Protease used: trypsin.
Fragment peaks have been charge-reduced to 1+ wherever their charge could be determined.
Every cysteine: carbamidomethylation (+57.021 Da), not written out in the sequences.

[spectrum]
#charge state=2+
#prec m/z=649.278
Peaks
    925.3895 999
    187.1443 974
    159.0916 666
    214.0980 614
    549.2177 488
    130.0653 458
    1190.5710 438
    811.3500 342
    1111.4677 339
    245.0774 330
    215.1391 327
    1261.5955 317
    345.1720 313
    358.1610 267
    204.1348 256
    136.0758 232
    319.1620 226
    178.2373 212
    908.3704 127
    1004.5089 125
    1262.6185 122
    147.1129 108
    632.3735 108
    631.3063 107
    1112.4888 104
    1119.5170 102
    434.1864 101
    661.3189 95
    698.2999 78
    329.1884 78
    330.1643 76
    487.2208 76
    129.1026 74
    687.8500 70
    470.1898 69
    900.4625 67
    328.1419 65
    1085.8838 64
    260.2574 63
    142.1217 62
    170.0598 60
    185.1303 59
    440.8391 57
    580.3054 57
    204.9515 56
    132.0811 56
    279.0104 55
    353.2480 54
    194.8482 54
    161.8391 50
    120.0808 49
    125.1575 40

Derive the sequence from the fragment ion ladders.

A neutral mass of 1296.541 Da follows from the precursor at m/z 649.278 with charge 2+.

y series, reading in from the C-terminus, initial value water plus a proton (19.018):
y1 147.1129: +128.0951 = K
y2 204.1348: +57.0219 = G
y3 319.1620: +115.0272 = D
y4 434.1864: +115.0244 = D
y5 549.2177: +115.0313 = D
y7 811.3500: +262.1323 = possibly V + Y (order not shown)
y8 925.3895: +114.0395 = N
y9 1111.4677: +186.0782 = W
Spacing between the final y ion and MH+: 186.08 = W

These steps get as far as WWN[gap 262.1323]DDDGK, leaving the gaps open.

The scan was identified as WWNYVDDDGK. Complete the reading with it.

Gap 262.1323 -> YV (262.132)
Total: 1296.541 Da calculated, 1296.541 Da from the precursor.

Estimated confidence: very strong
Peak assignments:
129.1026	y(1)-H2O
136.0758	imm Y
147.1129	y(1)
159.0916	imm W
204.1348	y(2)
319.1620	y(3)
345.1720	a(2)
434.1864	y(4)
470.1898	b(3)-NH3
549.2177	y(5)
811.3500	y(7)
908.3704	y(8)-NH3
925.3895	y(8)
1111.4677	y(9)